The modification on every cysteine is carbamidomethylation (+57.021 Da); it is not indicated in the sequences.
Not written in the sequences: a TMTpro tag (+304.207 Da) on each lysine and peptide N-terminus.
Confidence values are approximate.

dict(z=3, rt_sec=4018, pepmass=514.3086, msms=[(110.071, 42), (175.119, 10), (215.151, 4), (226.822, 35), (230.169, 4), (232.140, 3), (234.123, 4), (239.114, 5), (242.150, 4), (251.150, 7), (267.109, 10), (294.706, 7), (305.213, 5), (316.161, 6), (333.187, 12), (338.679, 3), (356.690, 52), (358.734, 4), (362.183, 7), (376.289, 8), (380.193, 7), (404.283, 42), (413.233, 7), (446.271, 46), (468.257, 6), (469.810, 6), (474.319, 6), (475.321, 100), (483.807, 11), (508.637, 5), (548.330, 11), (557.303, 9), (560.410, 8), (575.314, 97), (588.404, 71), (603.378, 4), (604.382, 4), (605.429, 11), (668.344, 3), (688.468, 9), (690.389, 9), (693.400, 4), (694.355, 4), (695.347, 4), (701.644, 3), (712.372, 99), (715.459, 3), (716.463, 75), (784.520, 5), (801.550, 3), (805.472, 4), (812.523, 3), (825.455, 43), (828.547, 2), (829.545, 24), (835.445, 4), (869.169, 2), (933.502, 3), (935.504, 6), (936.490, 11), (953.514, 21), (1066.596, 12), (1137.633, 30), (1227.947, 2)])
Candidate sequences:
  VALQLHELTGR - 50%
  VALQLHEITGR - 50%
I/L variants: identical fragment masses.
Neutral mass: 1539.904 Da
Assigned peaks under the best match: 175.119: y1 | 232.140: y2 | 333.187: y3 | 446.271: y4 | 575.314: y5 | 712.372: y6 | 356.690: y6(2+) | 825.455: y7 | 413.233: y7(2+) | 953.514: y8 | 1066.596: y9 | 1137.633: y10 | 404.283: b1 | 475.321: b2 | 588.404: b3 | 716.463: b4 | 829.545: b5 | 483.807: b6(2+) | 548.330: b7(2+) | 316.161: y3-NH3 | 557.303: y5-H2O | 694.355: y6-H2O | 695.347: y6-NH3 | 935.504: y8-H2O | 936.490: y8-NH3 | 468.257: y8-H2O(2+) | 812.523: b5-NH3 | 376.289: a1 | 560.410: a3 | 688.468: a4 | 801.550: a5 | 508.637: prec-NH3(3+) | 239.114: HE-CO internal | 242.150: LQ internal | 251.150: LH internal | 267.109: HE internal | 362.183: LHE-H2O internal | 380.193: LHE internal | 110.071: imm. H | 305.213: intact tag

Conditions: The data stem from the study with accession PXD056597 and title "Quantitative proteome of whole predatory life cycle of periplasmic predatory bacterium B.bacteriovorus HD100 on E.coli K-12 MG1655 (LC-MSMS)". Organism: Bdellovibrio bacteriovorus HD100. The protease used was trypsin. Data acquired on Orbitrap Fusion Lumos.